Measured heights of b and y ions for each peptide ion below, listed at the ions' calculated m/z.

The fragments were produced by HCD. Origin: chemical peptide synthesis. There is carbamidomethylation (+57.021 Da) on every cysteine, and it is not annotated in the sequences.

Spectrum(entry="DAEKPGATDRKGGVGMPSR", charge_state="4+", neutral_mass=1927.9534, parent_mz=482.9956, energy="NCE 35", msms=[(175.119,17,"y1"),(180.106,34,"y3^2+"),(187.071,18,"b2"),(245.626,1,"y4^2+"),(262.151,12,"y2"),(316.114,5,"b3"),(359.204,100,"y3"),(463.574,2,"y14^3+"),(490.244,9,"y4"),(495.925,37,"y15^3+"),(522.790,5,"y10^2+"),(538.623,9,"y16^3+"),(547.266,20,"y5"),(580.304,3,"y11^2+"),(581.637,2,"y17^3+"),(598.283,1,"b6"),(605.316,2,"y18^3+"),(630.828,6,"y12^2+"),(642.321,2,"b13^2+"),(666.346,3,"y13^2+"),(691.855,1,"b14^2+"),(694.857,13,"y14^2+"),(720.365,4,"b15^2+"),(743.383,31,"y15^2+")])

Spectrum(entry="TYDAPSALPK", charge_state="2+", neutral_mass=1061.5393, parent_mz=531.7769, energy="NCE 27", msms=[(147.113,1,"y1"),(244.166,21,"y2"),(265.118,26,"b2"),(306.689,2,"y6^2+"),(357.250,4,"y3"),(380.145,27,"b3"),(451.182,4,"b4"),(481.253,3,"y9^2+"),(515.319,2,"y5"),(612.372,40,"y6"),(683.409,24,"y7"),(798.436,100,"y8"),(961.499,4,"y9")])

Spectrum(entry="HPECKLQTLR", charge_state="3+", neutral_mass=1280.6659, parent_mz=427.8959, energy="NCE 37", msms=[(175.119,65,"y1"),(235.119,50,"b2"),(288.203,18,"y2"),(364.162,9,"b3"),(379.748,6,"y6^2+"),(389.251,56,"y3"),(459.763,12,"y7^2+"),(517.309,100,"y4"),(524.192,15,"b4"),(572.811,9,"y9^2+"),(630.393,91,"y5"),(758.488,32,"y6"),(918.519,50,"y7"),(1047.562,26,"y8")])

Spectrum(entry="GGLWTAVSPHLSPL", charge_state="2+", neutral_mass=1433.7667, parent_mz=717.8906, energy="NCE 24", msms=[(132.102,38,"y1"),(228.134,21,"b3"),(229.155,100,"y2"),(316.187,8,"y3"),(414.214,37,"b4"),(429.271,59,"y4"),(515.261,34,"b5"),(566.330,16,"y5"),(586.298,37,"b6"),(604.327,27,"y11^2+"),(652.343,62,"b13^2+"),(663.382,39,"y6"),(685.367,34,"b7"),(750.414,92,"y7"),(772.399,11,"b8"),(849.483,62,"y8"),(920.520,86,"y9"),(1021.568,52,"y10"),(1206.627,18,"b12"),(1207.647,27,"y11"),(1303.679,17,"b13")])

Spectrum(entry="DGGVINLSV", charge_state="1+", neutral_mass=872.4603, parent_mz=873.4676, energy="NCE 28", msms=[(205.118,5,"y2"),(230.077,26,"b3"),(318.202,6,"y3"),(329.146,100,"b4"),(432.245,10,"y4"),(442.230,32,"b5"),(545.329,8,"y5"),(556.273,38,"b6"),(669.357,76,"b7"),(756.389,11,"b8")])

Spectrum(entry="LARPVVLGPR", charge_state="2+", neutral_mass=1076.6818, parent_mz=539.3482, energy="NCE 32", msms=[(175.119,11,"y1"),(185.128,10,"b2"),(272.172,2,"y2"),(329.193,6,"y3"),(341.230,42,"b3"),(369.237,10,"y7^2+"),(442.277,5,"y4"),(447.288,6,"y8^2+"),(482.806,4,"y9^2+"),(537.351,3,"b5"),(541.346,7,"y5"),(636.419,15,"b6"),(640.414,3,"y6"),(737.467,100,"y7"),(749.503,22,"b7"),(806.525,23,"b8"),(903.577,5,"b9")])

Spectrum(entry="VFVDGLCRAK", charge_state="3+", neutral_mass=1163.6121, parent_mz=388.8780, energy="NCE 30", msms=[(147.113,25,"y1"),(247.144,23,"b2"),(324.187,4,"y5^2+"),(352.697,37,"y6^2+"),(374.251,5,"y3"),(410.211,40,"y7^2+"),(459.745,27,"y8^2+"),(533.279,19,"y9^2+"),(534.282,42,"y4"),(647.366,8,"y5"),(704.387,64,"y6"),(819.414,100,"y7"),(918.483,6,"y8")])

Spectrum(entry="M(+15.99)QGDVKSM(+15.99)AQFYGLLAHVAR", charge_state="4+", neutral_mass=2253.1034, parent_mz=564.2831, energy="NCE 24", msms=[(241.645,10,"y4^2+"),(276.101,25,"b2"),(277.164,10,"y5^2+"),(333.706,10,"y6^2+"),(345.224,10,"y3"),(418.759,10,"y8^2+"),(448.150,10,"b4"),(482.283,20,"y4"),(500.290,15,"y9^2+"),(553.320,30,"y5"),(569.971,10,"y15^3+"),(573.825,30,"y10^2+"),(602.994,25,"y16^3+"),(628.276,5,"b11^2+"),(637.303,5,"b17^3+"),(637.854,5,"y11^2+"),(641.337,10,"y17^3+"),(660.344,100,"y18^3+"),(666.405,15,"y6"),(673.372,5,"y12^2+"),(703.030,10,"y19^3+"),(738.318,15,"b13^2+"),(790.406,5,"y14^2+"),(794.860,10,"b14^2+"),(836.510,5,"y8")])

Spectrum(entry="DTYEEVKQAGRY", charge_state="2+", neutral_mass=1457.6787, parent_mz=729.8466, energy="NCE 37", msms=[(182.081,2,"y1"),(217.082,33,"b2"),(338.182,4,"y2"),(361.701,7,"y6^2+"),(380.145,15,"b3"),(395.204,22,"y3"),(411.235,4,"y7^2+"),(466.241,49,"y4"),(475.756,3,"y8^2+"),(509.188,20,"b4"),(540.278,12,"y9^2+"),(594.299,73,"y5"),(621.809,10,"y10^2+"),(638.230,8,"b5"),(639.310,1,"b11^2+"),(672.333,3,"y11^2+"),(722.394,100,"y6"),(737.299,1,"b6"),(821.463,65,"y7"),(950.505,59,"y8"),(993.452,1,"b8"),(1079.548,55,"y9"),(1242.611,20,"y10")])

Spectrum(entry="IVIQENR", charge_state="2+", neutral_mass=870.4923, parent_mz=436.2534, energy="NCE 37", msms=[(175.119,38,"y1"),(213.160,28,"b2"),(289.162,31,"y2"),(418.204,17,"y3"),(546.263,47,"y4"),(659.347,100,"y5"),(758.416,23,"y6")])

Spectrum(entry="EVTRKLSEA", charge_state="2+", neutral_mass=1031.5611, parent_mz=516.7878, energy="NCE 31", msms=[(219.098,13,"y2"),(229.118,25,"b2"),(306.130,24,"y3"),(364.227,8,"b6^2+"),(402.732,19,"y7^2+"),(407.743,23,"b7^2+"),(452.267,45,"y8^2+"),(472.264,53,"b8^2+"),(486.267,10,"b4"),(614.362,47,"b5"),(727.446,69,"b6"),(804.457,100,"y7"),(814.478,33,"b7")])